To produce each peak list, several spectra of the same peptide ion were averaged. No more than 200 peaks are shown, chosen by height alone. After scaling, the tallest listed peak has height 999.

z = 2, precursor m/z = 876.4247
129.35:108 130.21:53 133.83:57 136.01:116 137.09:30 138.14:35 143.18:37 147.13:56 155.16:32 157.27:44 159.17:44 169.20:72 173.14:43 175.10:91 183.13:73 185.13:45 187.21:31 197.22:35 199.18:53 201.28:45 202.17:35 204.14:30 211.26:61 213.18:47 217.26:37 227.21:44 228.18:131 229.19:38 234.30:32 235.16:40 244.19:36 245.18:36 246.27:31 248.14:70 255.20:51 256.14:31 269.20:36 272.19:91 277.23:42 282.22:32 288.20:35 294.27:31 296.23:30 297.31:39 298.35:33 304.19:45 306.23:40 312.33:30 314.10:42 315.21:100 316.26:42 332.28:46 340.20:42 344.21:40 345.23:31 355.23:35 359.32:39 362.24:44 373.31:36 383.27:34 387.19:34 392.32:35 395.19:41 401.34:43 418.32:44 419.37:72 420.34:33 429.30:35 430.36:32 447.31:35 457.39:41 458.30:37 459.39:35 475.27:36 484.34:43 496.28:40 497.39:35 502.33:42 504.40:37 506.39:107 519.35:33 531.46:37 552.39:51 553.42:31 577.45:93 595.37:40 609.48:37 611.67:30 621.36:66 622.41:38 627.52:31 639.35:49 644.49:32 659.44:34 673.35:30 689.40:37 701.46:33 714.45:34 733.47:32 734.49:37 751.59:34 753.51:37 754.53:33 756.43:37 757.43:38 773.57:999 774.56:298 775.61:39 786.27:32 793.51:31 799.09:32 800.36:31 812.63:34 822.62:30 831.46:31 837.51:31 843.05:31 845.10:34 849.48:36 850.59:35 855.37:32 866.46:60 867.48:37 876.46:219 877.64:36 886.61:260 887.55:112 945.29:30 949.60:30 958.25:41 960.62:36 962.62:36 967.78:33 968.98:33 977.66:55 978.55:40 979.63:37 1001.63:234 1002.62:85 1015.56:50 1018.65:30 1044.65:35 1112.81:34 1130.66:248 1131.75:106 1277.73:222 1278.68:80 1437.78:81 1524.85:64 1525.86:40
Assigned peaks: 773.57 = y7, 774.56 = y7 isotope, 886.61 = y8, 1130.66 = y10, 1001.63 = y9, 1277.73 = y11, 228.18 = b2, 887.55 = y8 isotope, 506.39 = y4, 1131.75 = y10 isotope, 315.21 = b3, 577.45 = y5, 272.19 = y2, 175.10 = y1, 1002.62 = y9 isotope, 1437.78 = y12, 1278.68 = y11 isotope, 419.37 = y3, 1524.85 = y13, 211.26 = b2-NH3, 866.46 = b7, 255.20 = y2-NH3, 401.34 = y3-H2O, 1525.86 = y13 isotope, 297.31 = b3-H2O, 475.27 = b4, 849.48 = b7-NH3, 447.31 = a4, 659.44 = y6-NH3, 733.47 = b6-H2O
Candidate: LNSC[+57.0215]FEDIPVASFPR
Conf.: 99%
Chemical formula: C78H118N20O24S; Calculated monoisotopic mass: 1750.8349 Da; Explained intensity: 44%; Bond coverage: 12 of 14

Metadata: The sample material stems from Zea mays. Fragmentation was carried out by HCD. MS2 resolution: low (0.5 m/z tolerance).